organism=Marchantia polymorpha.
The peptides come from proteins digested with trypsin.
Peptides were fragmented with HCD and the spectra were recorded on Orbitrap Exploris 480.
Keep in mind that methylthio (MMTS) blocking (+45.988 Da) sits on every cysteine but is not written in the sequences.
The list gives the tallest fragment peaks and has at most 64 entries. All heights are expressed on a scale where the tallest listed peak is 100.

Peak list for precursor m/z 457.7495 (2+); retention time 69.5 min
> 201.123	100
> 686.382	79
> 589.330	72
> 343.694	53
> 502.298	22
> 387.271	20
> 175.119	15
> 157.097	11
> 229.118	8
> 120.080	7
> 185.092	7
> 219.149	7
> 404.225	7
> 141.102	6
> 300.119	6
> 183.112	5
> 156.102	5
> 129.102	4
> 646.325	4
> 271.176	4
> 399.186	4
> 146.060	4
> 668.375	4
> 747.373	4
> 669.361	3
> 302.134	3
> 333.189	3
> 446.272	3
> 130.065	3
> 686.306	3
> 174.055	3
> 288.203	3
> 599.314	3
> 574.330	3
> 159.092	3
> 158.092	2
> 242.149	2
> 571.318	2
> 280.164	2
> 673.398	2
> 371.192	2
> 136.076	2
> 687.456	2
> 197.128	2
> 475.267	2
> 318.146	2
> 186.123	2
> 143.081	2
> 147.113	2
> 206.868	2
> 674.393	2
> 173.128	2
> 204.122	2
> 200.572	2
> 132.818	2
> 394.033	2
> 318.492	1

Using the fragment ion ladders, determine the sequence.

Charge 2+ and m/z 457.7495 put the neutral mass of the precursor at 913.484 Da.

For the y series, read from the C-terminus and start from water plus a proton (19.018):
y1 175.119: +156.101 = R
y2 288.203: +113.084 = L/I
y3 387.271: +99.068 = V
y4 502.298: +115.027 = D
y5 589.330: +87.032 = S
y6 686.382: +97.052 = P
Remainder from the last y ion to MH+: 228.11 = a gap that fits D + L/I, or E + V, or M + P (order open)

Together the steps give [gap 228.11]PSDVLR, with each open stretch written as its mass. L = Leu or Ile.

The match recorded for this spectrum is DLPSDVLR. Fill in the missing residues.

228.11: DL, 228.111 by calculation
Total: 913.487 Da calculated, 913.484 Da from the precursor.

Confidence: 99%
Identified fragments: 175.119 -> y1; 288.203 -> y2; 387.271 -> y3; 502.298 -> y4; 589.330 -> y5; 686.382 -> y6; 343.694 -> y6 2+; 229.118 -> b2; 158.092 -> y1-NH3; 271.176 -> y2-NH3; 571.318 -> y5-H2O; 668.375 -> y6-H2O; 669.361 -> y6-NH3; 201.123 -> a2; 157.097 -> internal-PS-CO; 185.092 -> internal-PS; 300.119 -> internal-PSD; 302.134 -> internal-SDV; 399.186 -> internal-PSDV